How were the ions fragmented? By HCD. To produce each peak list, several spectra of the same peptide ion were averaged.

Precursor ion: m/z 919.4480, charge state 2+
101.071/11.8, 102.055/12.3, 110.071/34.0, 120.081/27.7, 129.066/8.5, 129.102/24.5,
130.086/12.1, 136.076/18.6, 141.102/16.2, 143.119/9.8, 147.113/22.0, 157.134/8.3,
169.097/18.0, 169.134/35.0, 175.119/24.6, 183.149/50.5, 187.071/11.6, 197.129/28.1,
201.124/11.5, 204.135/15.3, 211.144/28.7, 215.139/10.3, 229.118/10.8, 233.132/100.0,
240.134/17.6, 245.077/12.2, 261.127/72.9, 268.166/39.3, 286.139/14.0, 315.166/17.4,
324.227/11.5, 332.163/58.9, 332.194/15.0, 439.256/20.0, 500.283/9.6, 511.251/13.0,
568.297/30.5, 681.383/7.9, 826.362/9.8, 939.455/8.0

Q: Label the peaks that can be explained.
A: 147.113 y1 +K | 204.135 y2 +G | 332.194 y3 +Q | 511.251 y4 +Y(ox) | 826.362 y7 +ADE | 939.455 y8 +I | 261.127 b2 +M(ox)I | 332.163 b3 +A | 129.102 y1-18 | 130.086 y1-17 | 315.166 y3-17 | 197.129 b2-64 | 268.166 b3-64 | 233.132 a2 | 324.227 PIL internal | 439.256 PILD internal | 568.297 PILDE internal | 681.383 PILDEI internal | 101.071 imm. Q | 102.055 imm. E | 136.076 imm. Y

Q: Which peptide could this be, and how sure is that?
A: M(ox)IAPILDEIADEY(ox)QGK - 0.99

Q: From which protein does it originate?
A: Thioredoxin 1 (trxA, P0AA25), residues 38 to 53.